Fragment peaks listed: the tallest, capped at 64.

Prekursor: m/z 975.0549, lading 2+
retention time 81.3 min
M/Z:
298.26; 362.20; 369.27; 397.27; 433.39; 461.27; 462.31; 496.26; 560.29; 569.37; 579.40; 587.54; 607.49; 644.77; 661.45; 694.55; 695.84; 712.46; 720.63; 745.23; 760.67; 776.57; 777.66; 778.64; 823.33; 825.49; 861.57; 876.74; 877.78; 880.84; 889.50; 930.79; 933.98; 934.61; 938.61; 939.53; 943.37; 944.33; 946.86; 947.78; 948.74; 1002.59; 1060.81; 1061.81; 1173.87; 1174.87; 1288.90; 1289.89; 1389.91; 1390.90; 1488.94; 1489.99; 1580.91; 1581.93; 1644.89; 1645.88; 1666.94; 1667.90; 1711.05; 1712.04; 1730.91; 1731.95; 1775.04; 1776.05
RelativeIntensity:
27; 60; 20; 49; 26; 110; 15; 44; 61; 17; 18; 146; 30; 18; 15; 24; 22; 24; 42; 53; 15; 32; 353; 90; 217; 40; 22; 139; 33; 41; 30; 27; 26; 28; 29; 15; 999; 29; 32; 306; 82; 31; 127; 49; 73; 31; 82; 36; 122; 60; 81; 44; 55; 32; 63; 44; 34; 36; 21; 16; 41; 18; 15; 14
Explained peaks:
- 607.49: y2
- 720.63: y3
- 777.66: y4
- 876.74: y5
- 947.78: y6
- 1060.81: y7
- 1173.87: y8
- 587.54: y8^2+
- 1288.90: y9
- 1389.91: y10
- 1488.94: y11
- 745.23: y11^2+
- 823.33: y13^2+
- 880.84: y14^2+
- 362.20: b3
- 461.27: b4
- 560.29: b5
- 661.45: b6
- 889.50: b8
- 1002.59: b9
- 1775.04: b14
- 930.79: y6-NH3
- 433.39: a4
- 861.57: a8
- 462.31: b4 iso1
- 778.64: y4 iso1
- 877.78: y5 iso1
- 948.74: y6 iso1
- 1061.81: y7 iso1
- 1174.87: y8 iso1
- 1289.89: y9 iso1
- 1390.90: y10 iso1
- 1489.99: y11 iso1
- 1776.05: b14 iso1
Putative peptide: [+42.0106]-M[+15.9949]DGVVTDLIAVGLK[+304.2054]R, 99%
Modifications: acetylation on the N-terminus, oxidation on M1 and an iTRAQ 8-plex tag on K14 | Monoisotopic mass: 1948.0970 Da | Precursor mass error: -0.9 ppm | Explained intensity: 59% | Bonds covered: 14 of 14 | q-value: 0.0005 | Precursor neutral mass: 1948.095 Da

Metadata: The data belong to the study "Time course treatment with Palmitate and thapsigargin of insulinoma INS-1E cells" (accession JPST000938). Species of origin: Rattus rattus. The digest was prepared with trypsin. Instrument used: LTQ Orbitrap Velos. Fragmentation used: CID. Low-resolution MS/MS; allow 0.5 m/z on fragment masses.